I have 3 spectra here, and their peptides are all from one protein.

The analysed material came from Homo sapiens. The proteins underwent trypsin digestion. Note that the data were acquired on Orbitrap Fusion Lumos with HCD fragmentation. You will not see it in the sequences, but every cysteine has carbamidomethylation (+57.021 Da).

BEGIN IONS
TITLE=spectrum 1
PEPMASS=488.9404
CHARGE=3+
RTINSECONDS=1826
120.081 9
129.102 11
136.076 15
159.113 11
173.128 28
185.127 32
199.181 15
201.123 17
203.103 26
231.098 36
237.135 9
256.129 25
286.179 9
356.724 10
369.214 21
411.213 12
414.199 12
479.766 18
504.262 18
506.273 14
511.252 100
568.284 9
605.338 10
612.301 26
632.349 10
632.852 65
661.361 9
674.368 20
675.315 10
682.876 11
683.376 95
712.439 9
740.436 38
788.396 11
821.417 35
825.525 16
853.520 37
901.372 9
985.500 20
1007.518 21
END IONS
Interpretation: VTLR[Label:13C(6)15N(4)]PYLTPNDR[Label:13C(6)15N(4)] (confidence 99%)
What each peak is: {"136.076": "Y immonium", "173.128": "a2", "185.127": "y1", "201.123": "b2", "256.129": "y4²⁺", "414.199": "y3", "511.252": "y4", "612.301": "y5", "632.852": "y10²⁺", "674.368": "y11-H2O²⁺", "683.376": "y11²⁺", "712.439": "a6", "740.436": "b6", "825.525": "a7", "853.520": "b7", "985.500": "y8"}

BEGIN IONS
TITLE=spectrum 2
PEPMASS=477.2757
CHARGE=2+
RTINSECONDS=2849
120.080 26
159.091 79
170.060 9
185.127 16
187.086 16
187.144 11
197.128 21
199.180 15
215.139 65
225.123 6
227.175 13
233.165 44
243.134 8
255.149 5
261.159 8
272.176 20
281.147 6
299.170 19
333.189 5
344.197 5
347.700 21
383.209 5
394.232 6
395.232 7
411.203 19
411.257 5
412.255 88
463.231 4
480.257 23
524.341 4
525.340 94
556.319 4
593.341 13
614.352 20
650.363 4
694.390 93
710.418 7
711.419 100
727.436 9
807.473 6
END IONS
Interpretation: ELWILNR[Label:13C(6)15N(4)] (confidence 99%)
What each peak is: {"159.091": "W immonium", "185.127": "y1", "199.180": "internal-IL-CO", "215.139": "a2", "225.123": "b2-H2O", "227.175": "internal-IL", "243.134": "b2", "299.170": "y2", "347.700": "y5-NH3²⁺", "395.232": "y3-NH3", "411.203": "b3-H2O", "412.255": "y3", "525.340": "y4", "694.390": "y5-NH3", "711.419": "y5", "807.473": "y6-NH3"}

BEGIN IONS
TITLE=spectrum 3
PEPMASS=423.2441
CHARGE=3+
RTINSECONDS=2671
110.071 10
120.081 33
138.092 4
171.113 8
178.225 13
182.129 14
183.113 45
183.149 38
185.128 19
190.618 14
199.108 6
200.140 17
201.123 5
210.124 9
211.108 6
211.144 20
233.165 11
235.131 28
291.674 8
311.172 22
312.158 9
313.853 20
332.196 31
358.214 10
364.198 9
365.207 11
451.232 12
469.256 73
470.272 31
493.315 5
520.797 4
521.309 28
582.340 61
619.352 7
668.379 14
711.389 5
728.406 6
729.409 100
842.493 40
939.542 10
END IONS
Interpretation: QVTPLFIHFR[Label:13C(6)15N(4)] (confidence 99%)
What each peak is: {"110.071": "H immonium", "120.081": "F immonium", "171.113": "internal-TP-CO", "183.113": "internal-VT-H2O", "183.149": "internal-PL-CO", "185.128": "y1", "199.108": "internal-TP", "200.140": "a2", "201.123": "internal-VT", "210.124": "b2-H2O", "211.108": "b2-NH3", "211.144": "internal-PL", "235.131": "y3²⁺", "291.674": "y4²⁺", "311.172": "b3-H2O", "312.158": "b3-NH3", "313.853": "y7³⁺", "332.196": "y2", "358.214": "internal-PLF", "365.207": "y5²⁺", "469.256": "y3", "470.272": "y7²⁺", "520.797": "y8²⁺", "521.309": "b5-H2O", "582.340": "y4", "668.379": "b6-H2O", "729.409": "y5", "842.493": "y6", "939.542": "y7"}

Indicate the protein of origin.
Aminopeptidase N (ANPEP, P15144).

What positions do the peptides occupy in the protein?
VTLRPYLTPNDR (87-98), QVTPLFIHFR (725-734), ELWILNR (837-843).

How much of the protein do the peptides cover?
Sequence coverage: 29/967 residues, 3%.